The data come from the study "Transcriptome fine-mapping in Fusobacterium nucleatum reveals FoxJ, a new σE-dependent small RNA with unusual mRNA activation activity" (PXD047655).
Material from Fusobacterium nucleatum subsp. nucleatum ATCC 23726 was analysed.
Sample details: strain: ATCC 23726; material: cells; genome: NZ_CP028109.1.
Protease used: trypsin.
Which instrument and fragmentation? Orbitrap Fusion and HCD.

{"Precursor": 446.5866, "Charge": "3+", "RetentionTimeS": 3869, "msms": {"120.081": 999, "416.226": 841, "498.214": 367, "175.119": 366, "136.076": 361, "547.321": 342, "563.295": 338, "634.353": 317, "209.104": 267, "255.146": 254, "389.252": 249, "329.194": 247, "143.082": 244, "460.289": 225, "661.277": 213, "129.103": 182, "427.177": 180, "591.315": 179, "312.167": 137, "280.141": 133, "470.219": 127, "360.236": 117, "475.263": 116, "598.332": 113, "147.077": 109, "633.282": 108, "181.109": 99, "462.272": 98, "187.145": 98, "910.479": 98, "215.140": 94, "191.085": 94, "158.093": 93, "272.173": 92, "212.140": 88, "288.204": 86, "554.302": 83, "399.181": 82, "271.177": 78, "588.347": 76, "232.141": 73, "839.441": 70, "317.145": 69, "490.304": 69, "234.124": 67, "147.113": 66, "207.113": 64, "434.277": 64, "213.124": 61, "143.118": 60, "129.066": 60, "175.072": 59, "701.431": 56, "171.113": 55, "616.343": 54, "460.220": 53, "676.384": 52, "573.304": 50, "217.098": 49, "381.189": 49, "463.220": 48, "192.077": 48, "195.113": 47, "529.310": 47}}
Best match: KYGIELSSATIR
Posterior probability: 99%
Runners-up: none in contention
Modifications: none
Theoretical neutral mass: 1336.7351 Da
Precursor error: +2.2 ppm
Bonds covered: 8 of 11
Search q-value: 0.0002
Neutral mass: 1336.738 Da
Residues the ladder does not order: K1-I4
What each peak is:
y1 +R: 175.12
y2 +I: 288.20
y3 +T: 389.25
y4 +A: 460.29
y5 +S: 547.32
y6 +S: 634.35
b4: 462.27
b5 +E: 591.32
y1-NH3: 158.09
y2-NH3: 271.18
y5-H2O: 529.31
y6-H2O: 616.34
b5-H2O: 573.30
a4: 434.28
internal YGIE: 463.22
immonium Y: 136.08
Probably co-isolated: SMAHAYLFSGPR [z=3] - y2 272.17, y3 329.19, y4 416.23, b4 427.18, b5 498.21, y5 563.30, b6 661.28, y7 839.44, y8 910.48